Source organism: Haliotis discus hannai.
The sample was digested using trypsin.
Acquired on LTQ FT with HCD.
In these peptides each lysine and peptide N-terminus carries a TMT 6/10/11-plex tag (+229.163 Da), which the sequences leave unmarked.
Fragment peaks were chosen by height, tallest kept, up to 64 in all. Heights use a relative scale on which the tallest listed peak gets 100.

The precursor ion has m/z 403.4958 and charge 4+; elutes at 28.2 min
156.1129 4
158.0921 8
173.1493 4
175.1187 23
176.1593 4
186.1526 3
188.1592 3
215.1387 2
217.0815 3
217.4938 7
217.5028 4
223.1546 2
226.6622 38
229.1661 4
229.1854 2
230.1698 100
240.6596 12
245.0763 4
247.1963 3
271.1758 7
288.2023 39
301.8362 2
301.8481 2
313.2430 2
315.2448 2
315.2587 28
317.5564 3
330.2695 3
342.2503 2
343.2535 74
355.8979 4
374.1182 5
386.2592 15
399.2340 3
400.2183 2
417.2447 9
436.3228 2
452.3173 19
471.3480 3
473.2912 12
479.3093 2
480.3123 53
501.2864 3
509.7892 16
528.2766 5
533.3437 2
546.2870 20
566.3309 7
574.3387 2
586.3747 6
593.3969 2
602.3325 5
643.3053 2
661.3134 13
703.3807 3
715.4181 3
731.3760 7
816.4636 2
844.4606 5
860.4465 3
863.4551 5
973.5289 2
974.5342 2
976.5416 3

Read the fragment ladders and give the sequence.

The precursor's neutral mass is 1609.954 Da, given m/z 403.4958 and charge 4+.

y ladder, starting at 19.018 for water plus a proton, read from the C-terminus:
y1 175.1187: +156.1009 = R
y2 288.2023: +113.0836 = L/I
y3 417.2447: +129.0424 = E
y4 546.2870: +129.0423 = E
y5 661.3134: +115.0264 = D
From: last y ion; to: whole peptide (MH+); difference: 949.65 = unidentified residues

Series: b; read from: N-terminus; start: a proton (1.007):
b1 343.2535: +342.2462 = L/I with the terminal +229.16
b2 480.3123: +137.0588 = H
b3 593.3969: +113.0846 = L/I

Across the two ladders, b 593.3969 to the complement of y 661.3134: 357.26 = K(+229.16)

We match the spectrum to LHLKDEEIR, calculated mass 1609.956 Da. The mass differences alone cannot distinguish L from I.

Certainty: 0.99
Peak assignments: 158.0921: y1-NH3; 175.1187: y1; 217.0815: int DE-CO; 230.1698: tag ion; 240.6596: b2++; 245.0763: int DE; 271.1758: y2-NH3; 288.2023: y2; 315.2587: a1; 317.5564: b4+++; 343.2535: b1; 355.8979: b5+++; 374.1182: int DEE; 399.2340: y3-H2O; 400.2183: y3-NH3; 417.2447: y3; 452.3173: a2; 471.3480: int LK; 473.2912: int KD; 480.3123: b2; 509.7892: y6++; 528.2766: y4-H2O; 533.3437: b5++; 546.2870: y4; 566.3309: y7++; 586.3747: int LKD; 593.3969: b3; 602.3325: int KDE; 643.3053: y5-H2O; 661.3134: y5; 715.4181: int LKDE; 731.3760: int KDEE